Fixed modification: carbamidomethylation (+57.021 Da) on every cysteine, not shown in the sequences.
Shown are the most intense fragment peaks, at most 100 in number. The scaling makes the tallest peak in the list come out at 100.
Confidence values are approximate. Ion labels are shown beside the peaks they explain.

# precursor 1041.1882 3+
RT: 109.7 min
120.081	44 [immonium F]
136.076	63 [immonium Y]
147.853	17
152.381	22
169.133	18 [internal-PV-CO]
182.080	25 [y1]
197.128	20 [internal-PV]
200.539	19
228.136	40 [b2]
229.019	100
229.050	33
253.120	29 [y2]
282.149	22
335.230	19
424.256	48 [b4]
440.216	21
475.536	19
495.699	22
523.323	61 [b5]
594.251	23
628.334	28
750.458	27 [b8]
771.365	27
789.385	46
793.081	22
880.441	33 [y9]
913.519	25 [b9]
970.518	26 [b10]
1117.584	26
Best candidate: LNPVVGAVYGPEFYAVTGFPYPTTGTAVAY
Reliability: highly likely
Modifications: none | Theoretical neutral mass: 3120.5484 Da | Error: -1.8 ppm | Explained intensity: 50% | Bonds covered: 9 of 29 | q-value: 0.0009 | Taxon: Homo sapiens | Order not shown by the fragments: L1-N2, P3-V4, G6-V8, P11-Y21, P22-V28

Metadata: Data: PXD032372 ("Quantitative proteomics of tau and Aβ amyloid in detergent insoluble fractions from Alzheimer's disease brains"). The sample under study is from Homo sapiens. Conditions of this sample: material: frontal cortex; clinical group: Alzheimer's disease. The proteins underwent trypsin digestion. Recorded with HCD fragmentation (instrument: Orbitrap Eclipse).